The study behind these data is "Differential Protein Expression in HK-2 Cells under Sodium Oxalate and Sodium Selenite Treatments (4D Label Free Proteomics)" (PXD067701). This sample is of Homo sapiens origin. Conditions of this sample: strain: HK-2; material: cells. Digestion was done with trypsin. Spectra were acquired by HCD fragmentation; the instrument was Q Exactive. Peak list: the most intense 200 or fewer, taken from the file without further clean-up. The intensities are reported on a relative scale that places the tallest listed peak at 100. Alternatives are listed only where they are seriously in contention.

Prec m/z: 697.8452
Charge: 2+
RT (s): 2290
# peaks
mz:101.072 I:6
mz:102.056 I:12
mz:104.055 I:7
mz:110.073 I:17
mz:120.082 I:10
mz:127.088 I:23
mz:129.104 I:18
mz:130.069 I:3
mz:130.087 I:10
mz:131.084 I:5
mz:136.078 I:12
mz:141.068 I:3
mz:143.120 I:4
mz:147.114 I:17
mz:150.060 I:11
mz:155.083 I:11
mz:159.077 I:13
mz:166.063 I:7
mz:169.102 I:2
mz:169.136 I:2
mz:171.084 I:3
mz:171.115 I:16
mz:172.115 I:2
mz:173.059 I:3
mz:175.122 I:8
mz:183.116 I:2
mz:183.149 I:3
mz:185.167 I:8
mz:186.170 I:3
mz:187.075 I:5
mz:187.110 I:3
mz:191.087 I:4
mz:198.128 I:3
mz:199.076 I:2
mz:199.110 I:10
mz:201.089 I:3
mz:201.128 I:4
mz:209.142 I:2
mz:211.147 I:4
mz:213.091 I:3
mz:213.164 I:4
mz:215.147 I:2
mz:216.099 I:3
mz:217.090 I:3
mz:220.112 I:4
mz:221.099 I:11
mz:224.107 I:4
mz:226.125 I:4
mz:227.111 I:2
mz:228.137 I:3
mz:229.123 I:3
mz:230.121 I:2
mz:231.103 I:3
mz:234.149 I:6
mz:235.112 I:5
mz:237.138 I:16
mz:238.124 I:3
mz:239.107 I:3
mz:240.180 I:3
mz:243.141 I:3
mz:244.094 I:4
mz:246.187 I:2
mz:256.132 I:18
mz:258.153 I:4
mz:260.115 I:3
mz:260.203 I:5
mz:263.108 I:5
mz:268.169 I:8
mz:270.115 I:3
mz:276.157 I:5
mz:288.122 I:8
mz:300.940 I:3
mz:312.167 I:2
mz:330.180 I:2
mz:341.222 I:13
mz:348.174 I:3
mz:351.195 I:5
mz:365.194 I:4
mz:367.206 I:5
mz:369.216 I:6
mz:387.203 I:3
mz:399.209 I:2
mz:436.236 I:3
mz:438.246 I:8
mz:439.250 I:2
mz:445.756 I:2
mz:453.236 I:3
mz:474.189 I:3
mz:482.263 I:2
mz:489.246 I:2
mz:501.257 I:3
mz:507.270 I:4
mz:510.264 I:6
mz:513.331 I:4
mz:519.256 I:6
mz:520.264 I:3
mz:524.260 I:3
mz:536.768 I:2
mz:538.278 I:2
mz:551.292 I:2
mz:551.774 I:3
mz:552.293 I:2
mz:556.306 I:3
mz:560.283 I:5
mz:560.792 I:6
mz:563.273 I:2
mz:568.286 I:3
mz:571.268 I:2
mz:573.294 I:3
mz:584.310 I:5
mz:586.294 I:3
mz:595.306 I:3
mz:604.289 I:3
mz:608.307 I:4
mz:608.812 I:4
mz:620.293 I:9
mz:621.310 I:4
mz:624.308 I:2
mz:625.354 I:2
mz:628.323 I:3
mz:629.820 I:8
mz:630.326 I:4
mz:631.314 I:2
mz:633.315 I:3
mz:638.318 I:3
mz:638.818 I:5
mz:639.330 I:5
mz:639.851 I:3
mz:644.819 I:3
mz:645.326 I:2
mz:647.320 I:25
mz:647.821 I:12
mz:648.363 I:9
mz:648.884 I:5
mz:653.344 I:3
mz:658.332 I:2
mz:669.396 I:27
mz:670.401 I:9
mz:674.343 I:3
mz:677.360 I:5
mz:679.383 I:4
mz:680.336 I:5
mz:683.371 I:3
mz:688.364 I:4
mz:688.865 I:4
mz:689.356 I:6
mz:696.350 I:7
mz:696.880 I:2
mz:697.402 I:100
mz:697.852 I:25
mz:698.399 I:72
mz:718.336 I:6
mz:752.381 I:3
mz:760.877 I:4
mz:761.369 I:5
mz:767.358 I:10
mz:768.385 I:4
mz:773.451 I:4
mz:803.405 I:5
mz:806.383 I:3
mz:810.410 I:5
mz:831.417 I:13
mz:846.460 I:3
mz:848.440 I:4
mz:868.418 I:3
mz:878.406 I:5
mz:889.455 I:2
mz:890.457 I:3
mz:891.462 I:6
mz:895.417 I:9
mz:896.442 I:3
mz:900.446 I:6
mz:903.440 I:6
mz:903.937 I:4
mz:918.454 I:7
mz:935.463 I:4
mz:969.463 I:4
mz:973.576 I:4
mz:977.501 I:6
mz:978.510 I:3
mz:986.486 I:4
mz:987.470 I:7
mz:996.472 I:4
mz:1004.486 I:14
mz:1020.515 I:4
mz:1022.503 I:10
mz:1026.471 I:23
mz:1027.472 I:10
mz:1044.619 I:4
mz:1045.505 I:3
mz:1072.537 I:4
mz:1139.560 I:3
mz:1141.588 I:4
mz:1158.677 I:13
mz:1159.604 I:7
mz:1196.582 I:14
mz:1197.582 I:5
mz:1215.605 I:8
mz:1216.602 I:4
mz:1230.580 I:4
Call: TPGIMQFTNEEK
Estimated probability: 99%
PTMs: none; Monoisotopic mass: 1393.6548 Da; Mass error: +15.1 ppm; Bond coverage: 10 of 11; From protein: 2-oxoglutarate dehydrogenase complex component E1 (OGDH, Q02218); Observed mass: 1393.676 Da; Specificity: one end was not made by the enzyme; Order taken from the database: N9-E10
Interpreted peaks: 147.114 y1, 276.157 y2, 519.256 y4, 620.293 y5, 767.358 y6, 895.417 y7, 1026.471 y8, 1139.560 y9, 1196.582 y10, 647.320 y11 2+, 199.110 b2, 256.132 b3, 369.216 b4, 628.323 b6, 129.104 y1-H2O, 130.087 y1-NH3, 258.153 y2-H2O, 878.406 y7-NH3, 638.318 y11-H2O 2+, 238.124 b3-H2O, 1230.580 b11-H2O, 171.115 a2, 228.137 a3, 341.222 a4, 268.169 internal PGI, 399.209 internal PGIM, 474.189 internal TNEE, 520.264 internal IMQF, 674.343 internal PGIMQF, 101.072 imm Q, 102.056 imm E, 104.055 imm M, 120.082 imm F, 647.821 y11 2+ M+1, 1027.472 y8 M+1, 1197.582 y10 M+1